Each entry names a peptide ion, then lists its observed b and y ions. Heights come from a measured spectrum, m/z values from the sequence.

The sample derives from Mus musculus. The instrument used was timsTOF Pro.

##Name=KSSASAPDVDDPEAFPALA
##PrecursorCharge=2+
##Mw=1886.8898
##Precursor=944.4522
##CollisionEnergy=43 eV
ProductMz,RA,Ion
371.2289,1.00,y4
518.2973,0.48,y5
532.2725,0.29,b6
629.3253,0.35,b7
744.3522,0.42,b8
815.4298,0.58,y8
843.4207,0.39,b9
958.4476,0.06,b10
1045.4836,0.09,y10
1073.4746,0.33,b11

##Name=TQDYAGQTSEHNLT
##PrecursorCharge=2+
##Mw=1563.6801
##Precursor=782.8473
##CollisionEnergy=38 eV
ProductMz,RA,Ion
345.1405,0.96,b3
484.2514,0.46,y4
508.2038,0.22,b4
579.2409,0.36,b5
613.2940,0.39,y5
636.2624,0.55,b6
700.3260,1.00,y6
764.3210,0.20,b7
801.3737,0.75,y7
865.3687,0.44,b8
929.4323,0.48,y8
952.4007,0.27,b9
986.4537,0.57,y9
1057.4908,0.57,y10
1081.4432,0.16,b10

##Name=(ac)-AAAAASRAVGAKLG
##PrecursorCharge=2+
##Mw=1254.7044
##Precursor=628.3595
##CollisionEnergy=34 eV
ProductMz,RA,Ion
317.2183,0.79,y3
327.1663,0.56,b4
445.2769,1.00,y5
544.3453,0.48,y6
641.3365,0.35,b7
712.3737,0.13,b8
811.4421,0.53,b9
858.5156,0.24,y9
868.4636,0.36,b10
929.5527,0.09,y10
939.5007,0.53,b11
1000.5898,0.48,y11
1067.5956,0.24,b12

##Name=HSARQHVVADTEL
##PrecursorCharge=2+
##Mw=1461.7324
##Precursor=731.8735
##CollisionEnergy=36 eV
ProductMz,RA,Ion
362.1922,0.23,y3
452.2365,0.22,b4
477.2191,0.26,y4
548.2562,0.34,y5
580.2950,0.34,b5
647.3246,0.59,y6
717.3539,0.79,b6
746.3931,0.34,y7
816.4224,1.00,b7
883.4520,0.18,y8
915.4908,0.37,b8
986.5279,0.34,b9
1011.5106,0.23,y9
1101.5548,0.19,b10

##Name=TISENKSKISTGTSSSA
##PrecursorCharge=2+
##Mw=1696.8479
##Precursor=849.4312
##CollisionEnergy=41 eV
ProductMz,RA,Ion
302.1711,0.54,b3
351.1510,0.47,y4
431.2137,0.35,b4
452.1987,0.54,y5
509.2202,0.37,y6
545.2566,0.42,b5
610.2679,0.36,y7
673.3515,0.28,b6
697.2999,1.00,y8
760.3835,0.33,b7
888.4785,0.34,b8
938.4789,0.23,y10
1001.5626,0.40,b9
1025.5110,0.45,y11
1088.5946,0.47,b10

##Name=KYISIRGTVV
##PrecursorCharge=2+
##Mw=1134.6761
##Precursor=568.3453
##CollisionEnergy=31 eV
ProductMz,RA,Ion
405.2496,0.30,b3
492.2816,0.23,b4
531.3250,0.24,y5
644.4090,0.19,y6
731.4410,1.00,y7
844.5251,0.69,y8
919.5359,0.18,b8
1007.5884,0.58,y9
1018.6044,0.09,b9

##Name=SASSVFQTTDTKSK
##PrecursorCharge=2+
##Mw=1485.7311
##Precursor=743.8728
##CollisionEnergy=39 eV
ProductMz,RA,Ion
333.1405,1.00,b4
578.3144,0.81,y5
679.3621,0.29,y6
780.4098,0.59,y7
808.3835,0.59,b8
908.4683,0.75,y8
1055.5367,0.46,y9

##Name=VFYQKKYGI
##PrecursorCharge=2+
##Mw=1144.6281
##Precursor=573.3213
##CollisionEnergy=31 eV
ProductMz,RA,Ion
352.1867,0.14,y3
410.2074,0.29,b3
480.2816,0.37,y4
538.2660,0.65,b4
608.3766,0.83,y5
666.3610,0.07,b5
736.4352,0.83,y6
794.4559,0.15,b6
899.4985,1.00,y7
957.5193,0.28,b7
1014.5407,0.03,b8
1046.5669,0.21,y8

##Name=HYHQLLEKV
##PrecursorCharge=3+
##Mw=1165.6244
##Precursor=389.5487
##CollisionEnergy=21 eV
ProductMz,RA,Ion
301.1295,1.00,b2
340.1692,0.67,b5^2
365.2289,0.44,y6^2
375.2238,0.75,y3
396.7112,0.63,b6^2
438.1884,0.85,b3
461.2325,0.42,b7^2
488.3079,0.70,y4
515.2900,0.36,y8^2
525.2800,0.67,b8^2
566.2470,0.52,b4
601.3920,0.65,y5
679.3311,0.58,b5
729.4505,0.39,y6
792.4152,0.26,b6
921.4577,0.17,b7

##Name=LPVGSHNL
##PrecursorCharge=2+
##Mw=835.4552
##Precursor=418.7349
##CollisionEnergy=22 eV
ProductMz,RA,Ion
310.2125,0.17,b3
367.2340,0.08,b4
383.2037,0.33,y3
454.2660,0.12,b5
470.2358,0.20,y4
527.2573,0.60,y5
591.3250,0.05,b6
626.3256,0.72,y6
705.3679,0.10,b7
723.3784,1.00,y7

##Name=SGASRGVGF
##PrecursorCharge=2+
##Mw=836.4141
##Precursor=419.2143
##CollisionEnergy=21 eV
ProductMz,RA,Ion
379.1976,0.65,y4
459.2310,0.46,b5
516.2525,0.43,b6
535.2987,0.24,y5
615.3209,0.98,b7
622.3307,1.00,y6
672.3423,0.73,b8
693.3679,0.63,y7
750.3893,0.81,y8

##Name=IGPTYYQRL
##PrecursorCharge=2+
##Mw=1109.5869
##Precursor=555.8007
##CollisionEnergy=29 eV
ProductMz,RA,Ion
369.2133,0.12,b4
416.2616,0.42,y3
532.2766,0.14,b5
579.3250,0.93,y4
695.3399,0.19,b6
742.3882,1.00,y5
843.4359,0.64,y6
940.4887,0.32,y7
979.4996,0.14,b8
997.5101,0.42,y8

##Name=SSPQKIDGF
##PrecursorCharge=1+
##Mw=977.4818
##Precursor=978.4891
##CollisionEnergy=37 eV
ProductMz,RA,Ion
579.3137,0.56,y5
641.3617,0.97,b6
756.3887,0.63,b7
804.4250,1.00,y7
813.4101,0.83,b8